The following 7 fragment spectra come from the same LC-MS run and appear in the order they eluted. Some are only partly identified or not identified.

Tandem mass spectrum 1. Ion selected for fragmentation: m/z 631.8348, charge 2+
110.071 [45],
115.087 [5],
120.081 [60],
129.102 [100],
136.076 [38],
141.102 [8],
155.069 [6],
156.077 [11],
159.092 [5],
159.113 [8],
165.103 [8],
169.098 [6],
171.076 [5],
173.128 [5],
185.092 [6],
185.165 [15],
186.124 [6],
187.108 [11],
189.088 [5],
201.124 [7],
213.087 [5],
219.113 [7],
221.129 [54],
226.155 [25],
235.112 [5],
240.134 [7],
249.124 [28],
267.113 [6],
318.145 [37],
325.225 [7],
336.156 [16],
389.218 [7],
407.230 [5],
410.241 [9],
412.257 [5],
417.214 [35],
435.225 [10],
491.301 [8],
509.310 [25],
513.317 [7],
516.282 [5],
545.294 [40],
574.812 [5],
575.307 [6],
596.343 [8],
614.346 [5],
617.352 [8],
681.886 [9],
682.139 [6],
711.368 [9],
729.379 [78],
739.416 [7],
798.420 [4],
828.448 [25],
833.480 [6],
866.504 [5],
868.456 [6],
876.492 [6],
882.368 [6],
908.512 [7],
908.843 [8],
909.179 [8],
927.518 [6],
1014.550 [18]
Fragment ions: 545.29: y5; 729.38: y7; 828.45: y8; 927.52: y9; 1014.55: y10; 249.12: b2; 336.16: b3; 435.23: b4; 711.37: y7-H2O; 318.15: b3-H2O; 417.21: b4-H2O; 516.28: b5-H2O; 221.13: a2; 407.23: a4; 159.11: int. SV-CO; 169.10: int. SV-H2O; 185.09: int. PS; 187.11: int. SV; 226.16: int. PK; 325.23: int. PKV; 410.24: int. PSPK; 412.26: int. SPKV; 509.31: int. PSPKV; 596.34: int. PSPKVS; 120.08: F immonium
Possible sequences:
* TFSVVPSPKVSD, fairly high, 90%
Backbone bonds with an ion: 5 of 11; Order not shown by the fragments: T1-F2, P6-S7, P8-D12

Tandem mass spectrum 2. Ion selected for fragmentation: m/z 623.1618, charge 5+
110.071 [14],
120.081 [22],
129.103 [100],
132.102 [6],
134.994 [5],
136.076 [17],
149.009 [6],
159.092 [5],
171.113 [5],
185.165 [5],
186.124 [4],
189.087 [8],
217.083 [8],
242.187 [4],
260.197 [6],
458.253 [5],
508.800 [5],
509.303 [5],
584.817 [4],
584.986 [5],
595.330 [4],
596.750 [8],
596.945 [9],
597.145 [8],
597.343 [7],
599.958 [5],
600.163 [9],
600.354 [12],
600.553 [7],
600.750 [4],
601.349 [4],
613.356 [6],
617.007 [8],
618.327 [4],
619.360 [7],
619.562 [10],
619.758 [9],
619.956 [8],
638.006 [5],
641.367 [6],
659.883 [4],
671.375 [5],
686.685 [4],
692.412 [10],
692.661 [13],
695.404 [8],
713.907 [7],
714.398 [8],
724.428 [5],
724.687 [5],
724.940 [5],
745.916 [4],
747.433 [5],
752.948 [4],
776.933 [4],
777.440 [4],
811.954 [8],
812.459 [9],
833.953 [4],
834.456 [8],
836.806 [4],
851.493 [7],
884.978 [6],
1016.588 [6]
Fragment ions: -
Possible sequences: not identified

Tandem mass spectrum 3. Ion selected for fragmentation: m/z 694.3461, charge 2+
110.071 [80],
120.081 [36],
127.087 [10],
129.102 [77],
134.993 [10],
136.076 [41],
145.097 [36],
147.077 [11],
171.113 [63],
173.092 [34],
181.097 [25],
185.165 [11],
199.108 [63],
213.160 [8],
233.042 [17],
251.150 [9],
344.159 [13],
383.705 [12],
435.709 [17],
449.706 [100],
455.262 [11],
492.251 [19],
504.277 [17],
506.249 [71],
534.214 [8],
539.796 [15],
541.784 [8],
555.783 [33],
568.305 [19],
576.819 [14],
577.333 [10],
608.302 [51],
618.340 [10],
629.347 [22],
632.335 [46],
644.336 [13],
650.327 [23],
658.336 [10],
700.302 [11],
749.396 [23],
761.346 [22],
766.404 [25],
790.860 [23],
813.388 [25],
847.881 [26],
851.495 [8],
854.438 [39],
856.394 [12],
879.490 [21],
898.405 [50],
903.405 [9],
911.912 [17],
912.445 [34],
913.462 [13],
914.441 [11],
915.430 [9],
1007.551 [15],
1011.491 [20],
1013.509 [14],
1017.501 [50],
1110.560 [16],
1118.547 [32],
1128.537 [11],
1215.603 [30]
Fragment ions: 199.11: b2; 534.21: b5; 761.35: b7; 898.41: b8; 449.71: b8^2+; 1011.49: b9; 506.25: b9^2+; 1110.56: b10; 555.78: b10^2+; 173.09: y2-H2O; 181.10: b2-H2O; 344.16: b3-H2O; 171.11: a2; 110.07: H immonium; 136.08: Y immonium
Possible sequences:
* PTYGDLNHLVSAT, fairly high, 85%
* something unlisted, very low, 15%
Backbone bonds with an ion: 6 of 12; Order not shown by the fragments: P1-T2, Y3-D5, L6-N7, S11-T13

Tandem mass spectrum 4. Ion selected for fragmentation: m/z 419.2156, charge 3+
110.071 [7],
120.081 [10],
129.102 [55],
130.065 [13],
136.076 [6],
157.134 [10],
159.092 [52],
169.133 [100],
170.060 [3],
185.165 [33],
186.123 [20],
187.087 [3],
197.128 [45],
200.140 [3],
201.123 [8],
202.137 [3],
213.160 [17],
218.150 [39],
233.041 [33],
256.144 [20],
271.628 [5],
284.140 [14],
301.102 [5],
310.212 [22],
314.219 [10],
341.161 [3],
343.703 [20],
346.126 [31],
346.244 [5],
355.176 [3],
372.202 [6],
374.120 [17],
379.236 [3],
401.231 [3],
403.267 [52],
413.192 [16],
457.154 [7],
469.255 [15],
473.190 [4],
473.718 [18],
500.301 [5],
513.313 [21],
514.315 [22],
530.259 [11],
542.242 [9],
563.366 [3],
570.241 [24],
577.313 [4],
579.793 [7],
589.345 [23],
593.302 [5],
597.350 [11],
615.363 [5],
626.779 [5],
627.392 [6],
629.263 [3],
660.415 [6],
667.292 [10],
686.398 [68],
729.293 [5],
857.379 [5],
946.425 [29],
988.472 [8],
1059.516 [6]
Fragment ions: 667.29: y6; 946.43: y9; 473.72: y9^2+; 1059.52: y10; 530.26: y10^2+; 579.79: y11^2+; 197.13: b2; 310.21: b3; 589.35: b6; 857.38: y8-H2O; 169.13: a2; 110.07: H immonium; 120.08: F immonium
Possible sequences:
* PVLAAHVFSGEE, low, 60%
* something unlisted, low, 40%

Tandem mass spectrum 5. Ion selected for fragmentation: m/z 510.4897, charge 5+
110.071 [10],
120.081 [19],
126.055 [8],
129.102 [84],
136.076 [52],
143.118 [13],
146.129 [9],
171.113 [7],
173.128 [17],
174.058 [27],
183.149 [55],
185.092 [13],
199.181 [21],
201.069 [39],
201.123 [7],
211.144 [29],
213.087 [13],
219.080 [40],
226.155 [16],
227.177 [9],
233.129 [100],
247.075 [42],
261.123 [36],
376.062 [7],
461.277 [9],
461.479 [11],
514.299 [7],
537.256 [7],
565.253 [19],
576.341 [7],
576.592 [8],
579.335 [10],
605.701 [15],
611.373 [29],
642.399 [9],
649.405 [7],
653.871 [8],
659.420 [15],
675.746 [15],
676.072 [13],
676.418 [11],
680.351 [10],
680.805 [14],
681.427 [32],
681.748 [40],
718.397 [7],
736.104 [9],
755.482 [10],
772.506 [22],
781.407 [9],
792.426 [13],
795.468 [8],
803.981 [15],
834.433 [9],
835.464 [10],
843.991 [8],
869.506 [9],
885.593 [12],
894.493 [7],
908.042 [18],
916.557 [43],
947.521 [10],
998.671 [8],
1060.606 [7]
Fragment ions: -
Possible sequences: unassigned

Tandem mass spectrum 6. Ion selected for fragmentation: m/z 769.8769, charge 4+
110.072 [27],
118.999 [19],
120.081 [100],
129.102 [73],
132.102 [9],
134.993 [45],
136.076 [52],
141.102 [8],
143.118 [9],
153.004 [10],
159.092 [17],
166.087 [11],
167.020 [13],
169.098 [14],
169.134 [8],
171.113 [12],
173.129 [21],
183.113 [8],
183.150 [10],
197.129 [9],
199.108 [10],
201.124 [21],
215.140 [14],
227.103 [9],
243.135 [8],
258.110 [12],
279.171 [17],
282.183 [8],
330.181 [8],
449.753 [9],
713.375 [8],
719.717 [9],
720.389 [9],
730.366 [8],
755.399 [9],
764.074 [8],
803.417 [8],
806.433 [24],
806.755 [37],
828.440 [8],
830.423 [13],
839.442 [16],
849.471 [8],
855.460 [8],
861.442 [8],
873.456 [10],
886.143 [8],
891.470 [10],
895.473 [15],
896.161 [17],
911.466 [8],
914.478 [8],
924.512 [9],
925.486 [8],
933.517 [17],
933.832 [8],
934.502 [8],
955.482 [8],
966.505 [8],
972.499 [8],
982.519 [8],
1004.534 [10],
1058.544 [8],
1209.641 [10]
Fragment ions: -
Possible sequences: no reliable match

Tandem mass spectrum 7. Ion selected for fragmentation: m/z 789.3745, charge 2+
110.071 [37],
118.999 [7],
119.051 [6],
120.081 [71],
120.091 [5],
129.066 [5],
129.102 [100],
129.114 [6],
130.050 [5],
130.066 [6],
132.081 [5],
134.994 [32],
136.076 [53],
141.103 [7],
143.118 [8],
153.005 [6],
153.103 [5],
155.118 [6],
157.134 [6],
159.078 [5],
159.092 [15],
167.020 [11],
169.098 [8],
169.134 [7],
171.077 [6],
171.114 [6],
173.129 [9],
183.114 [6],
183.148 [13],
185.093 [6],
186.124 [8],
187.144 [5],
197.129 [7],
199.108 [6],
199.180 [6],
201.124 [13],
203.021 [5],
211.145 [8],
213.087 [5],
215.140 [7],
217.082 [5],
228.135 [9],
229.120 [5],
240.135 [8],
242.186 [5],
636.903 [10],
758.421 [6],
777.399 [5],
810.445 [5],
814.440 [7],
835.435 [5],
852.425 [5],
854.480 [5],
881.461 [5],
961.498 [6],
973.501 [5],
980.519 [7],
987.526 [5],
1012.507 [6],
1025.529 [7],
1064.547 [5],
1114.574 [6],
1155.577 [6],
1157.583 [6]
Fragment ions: -
Possible sequences: no peptide assigned

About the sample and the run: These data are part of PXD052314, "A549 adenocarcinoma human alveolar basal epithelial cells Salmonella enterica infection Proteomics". The study's record names Escherichia coli and Homo sapiens. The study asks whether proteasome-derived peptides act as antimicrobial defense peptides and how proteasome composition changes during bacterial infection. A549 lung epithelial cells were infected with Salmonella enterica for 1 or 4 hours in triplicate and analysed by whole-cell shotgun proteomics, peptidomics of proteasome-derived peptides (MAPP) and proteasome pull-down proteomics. The sample: strain: A549; material: cells. The peptides went into the measurement without being digested by a protease. Tandem mass spectra were obtained on Orbitrap Exploris 480 by means of HCD fragmentation.